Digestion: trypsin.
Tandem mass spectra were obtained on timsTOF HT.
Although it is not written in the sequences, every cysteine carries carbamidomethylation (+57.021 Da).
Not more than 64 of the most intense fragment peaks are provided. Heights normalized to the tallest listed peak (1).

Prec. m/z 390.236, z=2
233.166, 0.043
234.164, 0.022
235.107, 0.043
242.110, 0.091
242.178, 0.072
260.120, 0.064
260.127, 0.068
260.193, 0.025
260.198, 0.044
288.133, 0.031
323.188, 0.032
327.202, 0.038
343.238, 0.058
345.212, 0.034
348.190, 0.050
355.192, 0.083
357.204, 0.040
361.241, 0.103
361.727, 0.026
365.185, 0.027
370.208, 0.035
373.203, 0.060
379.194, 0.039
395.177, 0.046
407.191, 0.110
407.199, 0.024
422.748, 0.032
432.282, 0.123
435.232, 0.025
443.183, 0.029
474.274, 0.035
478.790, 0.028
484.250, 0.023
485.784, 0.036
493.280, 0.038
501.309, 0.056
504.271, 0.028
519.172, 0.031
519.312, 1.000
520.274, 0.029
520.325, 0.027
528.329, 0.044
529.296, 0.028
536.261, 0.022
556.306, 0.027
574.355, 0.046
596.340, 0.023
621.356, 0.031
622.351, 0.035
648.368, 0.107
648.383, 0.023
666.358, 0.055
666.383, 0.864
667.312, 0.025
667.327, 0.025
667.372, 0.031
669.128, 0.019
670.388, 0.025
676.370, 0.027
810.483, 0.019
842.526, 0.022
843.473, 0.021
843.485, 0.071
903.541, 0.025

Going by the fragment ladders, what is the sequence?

Precursor record: m/z 390.236 | charge 2+ | neutral mass 778.457 Da.

y series, read from the C-terminus, beginning at water plus a proton (19.018):
y2 260.198: +241.180 = maybe K + L/I; order not shown
y3 361.241: +101.043 = T
y4 432.282: +71.041 = A
y5 519.312: +87.030 = S
y6 666.383: +147.071 = F
Mass difference, last y ion to MH+: 113.08 = L/I

b ions in order from the N-terminus, measured from a proton (1.007):
b? 348.190: +347.183 = a gap, not read here
b? 520.274: +172.084 = maybe A + T; order not shown
From: last b ion; to: whole peptide (MH+ - H2O); difference: 241.18 = maybe K + L/I; order not shown

Partial sequence: LFSAT[241.180]. Leu and Ile weigh the same, so both are written L.

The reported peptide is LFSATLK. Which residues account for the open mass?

LK weighs 241.179, for the gap of 241.180.
Peptide mass: 778.459 Da (calculated).

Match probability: 98%
Assigned peaks: 233.166 a2, 235.107 internal FS, 260.198 y2, 343.238 y3-H2O, 348.190 b3, 361.241 y3, 407.191 internal FSAT, 432.282 y4, 501.309 y5-H2O, 519.312 y5, 520.274 b5, 648.368 y6-H2O, 666.383 y6